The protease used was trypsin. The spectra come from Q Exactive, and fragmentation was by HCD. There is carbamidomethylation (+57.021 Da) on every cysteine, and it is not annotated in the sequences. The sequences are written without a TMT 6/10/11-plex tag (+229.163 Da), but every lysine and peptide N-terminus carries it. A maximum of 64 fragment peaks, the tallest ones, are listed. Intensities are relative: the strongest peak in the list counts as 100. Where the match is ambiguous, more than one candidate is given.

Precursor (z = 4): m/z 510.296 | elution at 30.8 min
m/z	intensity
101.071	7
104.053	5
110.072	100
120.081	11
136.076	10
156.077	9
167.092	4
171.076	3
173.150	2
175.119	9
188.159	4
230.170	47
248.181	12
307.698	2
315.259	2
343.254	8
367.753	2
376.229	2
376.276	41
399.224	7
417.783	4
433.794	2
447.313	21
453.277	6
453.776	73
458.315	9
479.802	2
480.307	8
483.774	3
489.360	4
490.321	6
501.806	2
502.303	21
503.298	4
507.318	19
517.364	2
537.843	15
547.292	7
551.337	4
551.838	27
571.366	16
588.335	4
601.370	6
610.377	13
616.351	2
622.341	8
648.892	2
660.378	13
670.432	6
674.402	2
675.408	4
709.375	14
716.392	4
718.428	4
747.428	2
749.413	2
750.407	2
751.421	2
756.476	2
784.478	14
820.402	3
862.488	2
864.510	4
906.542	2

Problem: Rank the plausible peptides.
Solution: KFGDPVVQSDMK
Conf.: 0.99

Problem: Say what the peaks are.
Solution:
- 376.276: y1
- 507.318: y2
- 622.341: y3
- 709.375: y4
- 367.753: b2(2+)
- 906.542: b4
- 453.776: b4(2+)
- 502.303: b5(2+)
- 551.838: b6(2+)
- 601.370: b7(2+)
- 820.402: y5-17
- 101.071: imm Q
- 104.053: imm M
- 120.081: imm F
- 230.170: cleaved tag
Probably mixed in: LIDVNHYAK, charge 3, m/z 510.97; its peaks: y2 447.313, b3 571.366, y3 610.377, b4 670.432, b5 784.478